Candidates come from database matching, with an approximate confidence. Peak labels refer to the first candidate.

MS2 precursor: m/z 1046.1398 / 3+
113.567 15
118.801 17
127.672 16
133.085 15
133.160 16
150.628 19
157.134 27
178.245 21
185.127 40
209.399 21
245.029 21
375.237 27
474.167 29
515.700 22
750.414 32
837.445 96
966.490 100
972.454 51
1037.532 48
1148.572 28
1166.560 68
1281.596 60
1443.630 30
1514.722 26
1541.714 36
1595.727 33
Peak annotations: 157.134: a2, 185.127: b2, 375.237: y3, 750.414: y6, 837.445: y7, 966.490: y8, 972.454: b8, 1037.532: y9, 1148.572: y10-H2O, 1166.560: y10, 1281.596: y11, 1541.714: b13, 1595.727: y14
Peptide candidates:
  ALVLDC(+57.02)HYPEDEVGQEDEAESDIFSIR 90%
Modifications: carbamidomethylation on C6
Molecular formula: C134H202N34O51S
Monoisotopic mass: 3135.3979 Da
Explained intensity: 71%
Cleavages seen: 10 of 26
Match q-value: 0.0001
Source protein: Complement component 1 Q subcomponent-binding protein, mitochondrial (C1QBP, Q07021)
Species: Homo sapiens
Residues the ladder does not order: A1-L2, V3-Y8, P9-V13, G14-E16, D22-F24, S25-R27

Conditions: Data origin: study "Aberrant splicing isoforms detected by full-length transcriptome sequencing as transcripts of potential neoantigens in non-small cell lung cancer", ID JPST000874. Taxon: Homo sapiens. Experimental condition: material: cultured cells; health: non-small cell lung cancer; strain: VMRC-LCD; extract: tryptic peptides, SCX-StageTip fractionated. The protein sample was treated with trypsin for digestion. Note that the instrument was Orbitrap Fusion Lumos.